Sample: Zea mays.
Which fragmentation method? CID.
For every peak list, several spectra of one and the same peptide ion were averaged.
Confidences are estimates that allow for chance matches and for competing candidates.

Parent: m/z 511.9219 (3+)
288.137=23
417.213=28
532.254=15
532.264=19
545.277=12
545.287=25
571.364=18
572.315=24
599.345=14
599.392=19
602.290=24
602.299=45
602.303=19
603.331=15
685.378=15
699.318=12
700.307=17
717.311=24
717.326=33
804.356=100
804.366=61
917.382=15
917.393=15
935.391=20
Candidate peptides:
1) VVGVMLMSDGQQNR [0.90]
Elemental formula: C62H108N20O21S2; Calculated monoisotopic mass: 1532.7439 Da; Cleavages seen: 6 of 13; Order taken from the database: V1-L6, Q12-R14
Peaks accounted for:
288.137	int. GVM
417.213	y3
545.277	y4
602.299	y5
699.318	y6-H2O
700.307	y6-NH3
717.326	y6
804.356	y7
917.393	y8-H2O
935.391	y8